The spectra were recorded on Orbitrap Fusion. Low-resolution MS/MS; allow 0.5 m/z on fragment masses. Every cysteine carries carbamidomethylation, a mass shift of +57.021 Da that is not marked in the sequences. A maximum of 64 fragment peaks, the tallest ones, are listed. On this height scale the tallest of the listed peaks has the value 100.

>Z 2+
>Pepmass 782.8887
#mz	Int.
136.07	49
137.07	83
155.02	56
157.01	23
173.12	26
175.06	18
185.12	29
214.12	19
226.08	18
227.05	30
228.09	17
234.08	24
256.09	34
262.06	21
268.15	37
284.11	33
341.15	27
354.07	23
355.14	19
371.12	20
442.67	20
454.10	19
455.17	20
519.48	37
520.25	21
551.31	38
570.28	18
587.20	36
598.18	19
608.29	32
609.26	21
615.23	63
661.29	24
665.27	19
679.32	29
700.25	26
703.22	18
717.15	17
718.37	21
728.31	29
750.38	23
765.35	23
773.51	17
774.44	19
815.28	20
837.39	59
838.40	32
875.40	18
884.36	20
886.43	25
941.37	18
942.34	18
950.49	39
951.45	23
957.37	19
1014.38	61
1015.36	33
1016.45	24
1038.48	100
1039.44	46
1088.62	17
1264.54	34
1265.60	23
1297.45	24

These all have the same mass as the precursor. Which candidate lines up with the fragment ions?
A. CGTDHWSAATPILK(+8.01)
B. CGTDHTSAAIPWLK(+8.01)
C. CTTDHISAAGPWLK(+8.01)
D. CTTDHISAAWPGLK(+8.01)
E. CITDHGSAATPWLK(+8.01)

Select C (CTTDHISAAGPWLK(+8.01)). The number of matched b and y ions is 4 for A, 7 for B, 18 for C, 15 for D and 7 for E.

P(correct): 0.99
Assigned peaks:
155.02  y(1)
268.15  y(2)
454.10  y(3)
551.31  y(4)
608.29  y(5)
679.32  y(6)
750.38  y(7)
837.39  y(8)
950.49  y(9)
262.06  b(2)
615.23  b(5)
728.31  b(6)
815.28  b(7)
886.43  b(8)
957.37  b(9)
1014.38  b(10)
1297.45  b(12)
137.07  y(1)-H2O
661.29  y(6)-H2O
598.18  b(5)-NH3
234.08  a(2)
587.20  a(5)
700.25  a(6)
838.40  y(8) iso1
951.45  y(9) iso1
1015.36  b(10) iso1